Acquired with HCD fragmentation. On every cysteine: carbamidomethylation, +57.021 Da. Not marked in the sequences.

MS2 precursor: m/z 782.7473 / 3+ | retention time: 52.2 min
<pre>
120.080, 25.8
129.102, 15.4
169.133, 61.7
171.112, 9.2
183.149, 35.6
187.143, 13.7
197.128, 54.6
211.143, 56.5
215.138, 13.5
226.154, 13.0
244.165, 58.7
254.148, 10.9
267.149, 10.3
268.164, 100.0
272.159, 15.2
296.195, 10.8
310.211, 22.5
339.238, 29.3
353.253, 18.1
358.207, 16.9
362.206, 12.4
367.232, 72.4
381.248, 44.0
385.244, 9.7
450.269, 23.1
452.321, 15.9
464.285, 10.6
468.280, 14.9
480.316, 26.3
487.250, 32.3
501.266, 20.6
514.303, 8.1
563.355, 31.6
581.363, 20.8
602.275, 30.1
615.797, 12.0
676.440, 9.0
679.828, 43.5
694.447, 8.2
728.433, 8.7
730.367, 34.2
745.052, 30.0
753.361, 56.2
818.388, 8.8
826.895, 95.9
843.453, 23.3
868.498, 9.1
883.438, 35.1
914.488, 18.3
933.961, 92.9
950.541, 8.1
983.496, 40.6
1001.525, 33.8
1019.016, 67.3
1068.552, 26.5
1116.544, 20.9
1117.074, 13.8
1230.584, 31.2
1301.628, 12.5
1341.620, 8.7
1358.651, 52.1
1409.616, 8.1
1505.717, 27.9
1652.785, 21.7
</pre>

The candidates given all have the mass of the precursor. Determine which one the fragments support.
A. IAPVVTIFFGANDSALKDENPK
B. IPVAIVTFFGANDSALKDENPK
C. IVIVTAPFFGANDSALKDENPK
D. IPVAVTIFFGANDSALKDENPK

Select D (IPVAVTIFFGANDSALKDENPK).

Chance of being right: 0.99
What each peak is: 244.165 is y2; 358.207 is y3; 487.250 is y4; 602.275 is y5; 730.367 is y6; 843.453 is y7; 914.488 is y8; 1001.525 is y9; 501.266 is y9²⁺; 1116.544 is y10; 1230.584 is y11; 615.797 is y11²⁺; 1301.628 is y12; 1358.651 is y13; 679.828 is y13²⁺; 1505.717 is y14; 753.361 is y14²⁺; 1652.785 is y15; 826.895 is y15²⁺; 883.438 is y16²⁺; 933.961 is y17²⁺; 983.496 is y18²⁺; 1019.016 is y19²⁺; 1068.552 is y20²⁺; 1117.074 is y21²⁺; 745.052 is y21³⁺; 211.143 is b2; 310.211 is b3; 381.248 is b4; 480.316 is b5; 581.363 is b6; 694.447 is b7; 129.102 is y1-H2O; 226.154 is y2-H2O; 1341.620 is y13-NH3; 818.388 is y15-NH3²⁺; 563.355 is b6-H2O; 676.440 is b7-H2O; 183.149 is a2; 353.253 is a4; 452.321 is a5; 169.133 is int(PV-CO); 171.112 is int(VA); 187.143 is int(TI-CO); 197.128 is int(PV); 215.138 is int(TI); 254.148 is int(AVT-H2O); 268.164 is int(PVA); 272.159 is int(AVT); 362.206 is int(TIF); 367.232 is int(PVAV); 385.244 is int(AVTI); 468.280 is int(PVAVT); 120.080 is imm(F)